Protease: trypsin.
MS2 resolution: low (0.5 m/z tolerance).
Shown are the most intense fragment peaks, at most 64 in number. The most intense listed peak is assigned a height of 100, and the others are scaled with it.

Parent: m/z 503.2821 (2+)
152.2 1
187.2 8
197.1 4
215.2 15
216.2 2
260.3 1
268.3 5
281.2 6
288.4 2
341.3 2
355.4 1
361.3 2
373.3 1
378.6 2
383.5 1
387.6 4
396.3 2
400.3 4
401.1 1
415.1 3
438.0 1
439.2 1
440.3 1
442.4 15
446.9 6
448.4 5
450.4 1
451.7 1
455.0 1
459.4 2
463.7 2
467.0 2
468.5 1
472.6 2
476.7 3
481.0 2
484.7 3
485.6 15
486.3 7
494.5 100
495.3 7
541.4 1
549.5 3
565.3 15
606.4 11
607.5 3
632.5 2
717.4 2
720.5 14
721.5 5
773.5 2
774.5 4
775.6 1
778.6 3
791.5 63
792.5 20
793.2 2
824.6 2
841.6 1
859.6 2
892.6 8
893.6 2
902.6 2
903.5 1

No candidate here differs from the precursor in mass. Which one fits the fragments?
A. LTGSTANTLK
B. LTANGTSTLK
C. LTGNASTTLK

Answer: B

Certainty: confident, 99%
Matched peaks:
| m/z | ion |
|---|---|
| 187.2 | a2 |
| 197.1 | b2-H2O |
| 215.2 | b2 |
| 268.3 | b3-H2O |
| 400.3 | b4 |
| 401.1 | b4 isotope |
| 446.9 | y9++ |
| 448.4 | y4 |
| 494.5 | parent-H2O++ |
| 549.5 | y5 |
| 606.4 | y6 |
| 607.5 | y6 isotope |
| 720.5 | y7 |
| 721.5 | y7 isotope |
| 774.5 | y8-NH3 |
| 775.6 | y8-NH3 isotope |
| 791.5 | y8 |
| 792.5 | y8 isotope |
| 892.6 | y9 |
| 893.6 | y9 isotope |